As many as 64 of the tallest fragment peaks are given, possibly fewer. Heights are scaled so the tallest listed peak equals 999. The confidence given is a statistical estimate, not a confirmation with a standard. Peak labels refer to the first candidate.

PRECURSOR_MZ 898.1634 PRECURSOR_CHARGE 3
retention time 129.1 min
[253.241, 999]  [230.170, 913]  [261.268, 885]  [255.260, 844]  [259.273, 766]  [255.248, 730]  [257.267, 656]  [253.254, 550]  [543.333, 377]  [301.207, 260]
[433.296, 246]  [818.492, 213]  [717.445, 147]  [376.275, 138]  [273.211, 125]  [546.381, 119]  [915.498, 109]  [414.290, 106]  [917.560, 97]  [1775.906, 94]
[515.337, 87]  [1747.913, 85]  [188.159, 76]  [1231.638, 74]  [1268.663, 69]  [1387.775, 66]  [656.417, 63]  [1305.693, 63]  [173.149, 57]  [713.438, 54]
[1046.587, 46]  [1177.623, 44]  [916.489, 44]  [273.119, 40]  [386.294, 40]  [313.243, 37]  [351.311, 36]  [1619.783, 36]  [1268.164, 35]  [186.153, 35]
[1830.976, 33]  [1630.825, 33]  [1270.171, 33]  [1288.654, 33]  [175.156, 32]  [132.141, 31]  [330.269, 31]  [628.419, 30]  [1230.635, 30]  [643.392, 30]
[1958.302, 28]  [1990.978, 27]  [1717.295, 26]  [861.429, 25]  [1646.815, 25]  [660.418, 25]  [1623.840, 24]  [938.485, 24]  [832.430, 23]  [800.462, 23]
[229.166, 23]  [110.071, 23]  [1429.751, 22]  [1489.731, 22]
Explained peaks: 376.275: y1, 433.296: y2, 546.381: y3, 660.418: y4, 717.445: y5, 818.492: y6, 917.560: y7, 1305.693: y11, 301.207: b1, 414.290: b2, 543.333: b3, 656.417: b4, 713.438: b5, 915.498: b7, 1387.775: b9, 1775.906: b13, 643.392: y4-NH3, 273.211: a1, 386.294: a2, 515.337: a3, 628.419: a4, 273.119: TGN internal, 230.170: cleaved tag
Likeliest peptide: [TMT6plex]-ALEIGSDK[TMT6plex]DGAMEVTGNLGK[TMT6plex] 99%
Modified residues: a TMT 6/10/11-plex tag on the N-terminus, a TMT 6/10/11-plex tag on K8 and a TMT 6/10/11-plex tag on K20
Calculated monoisotopic mass: 2691.4722 Da
Backbone bonds with an ion: 14 of 19
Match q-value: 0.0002
Order not fixed by the main ion series: S6-D7, K8-D9, G10-E13

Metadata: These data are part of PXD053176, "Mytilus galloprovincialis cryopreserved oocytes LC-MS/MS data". The biological material was derived from Mytilus galloprovincialis. Sample conditions: material: oocytes; multiplexed conditions: seawater control, DMSO 1.5 M, ethylene glycol 1.5 M, each cryoprotectant with flash freezing or monitored slow freezing; fraction: 5. Protein digestion was performed with trypsin. The mass spectrometer used for acquisition was LTQ Orbitrap Elite.